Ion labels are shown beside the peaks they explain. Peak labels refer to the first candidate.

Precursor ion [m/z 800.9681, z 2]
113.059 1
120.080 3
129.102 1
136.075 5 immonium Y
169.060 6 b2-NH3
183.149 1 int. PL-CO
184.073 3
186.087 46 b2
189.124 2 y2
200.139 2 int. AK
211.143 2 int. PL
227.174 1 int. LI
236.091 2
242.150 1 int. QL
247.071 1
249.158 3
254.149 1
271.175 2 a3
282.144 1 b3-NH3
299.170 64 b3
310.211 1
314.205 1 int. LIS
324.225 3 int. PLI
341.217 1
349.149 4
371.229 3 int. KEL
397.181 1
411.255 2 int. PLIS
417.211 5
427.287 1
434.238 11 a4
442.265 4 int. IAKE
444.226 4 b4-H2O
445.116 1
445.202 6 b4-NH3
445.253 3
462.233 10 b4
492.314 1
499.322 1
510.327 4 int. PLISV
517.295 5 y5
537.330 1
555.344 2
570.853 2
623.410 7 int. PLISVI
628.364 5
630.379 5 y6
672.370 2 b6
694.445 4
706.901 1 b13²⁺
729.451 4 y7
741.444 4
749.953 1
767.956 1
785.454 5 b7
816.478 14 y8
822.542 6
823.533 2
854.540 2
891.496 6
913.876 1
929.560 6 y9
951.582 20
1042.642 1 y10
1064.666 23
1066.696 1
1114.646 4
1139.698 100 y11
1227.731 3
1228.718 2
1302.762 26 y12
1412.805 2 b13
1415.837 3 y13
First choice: GQLYPLISVIAKELG (prob. 99%)
Modified residues: none
Monoisotopic mass: 1599.9236 Da
Bonds covered: 10 of 14
Taxon: Caenorhabditis elegans
Order not fixed by the main ion series: G1-Q2, A11-E13, L14-G15

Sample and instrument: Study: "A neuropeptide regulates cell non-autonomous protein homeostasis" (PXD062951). The sample comes from Caenorhabditis elegans. The study asks how activating the endoplasmic reticulum unfolded protein response in glia signals to peripheral tissues in C. elegans, and which neuropeptides are involved. Endogenous neuropeptides were profiled in day 2 adult worms from different strains, with ten replicates per strain, alongside genetic screens that pointed to FLP-17. Sample details: material: whole worms (adult hermaphrodites); time: day 2 of adulthood; medium: liquid culture with E. coli OP50; extract: methanol/water/acetic acid peptide extract, delipidated, size-excluded, C18 desalted. Was there a digestion step? No, the peptides were measured without protease treatment. The instrument was Q Exactive.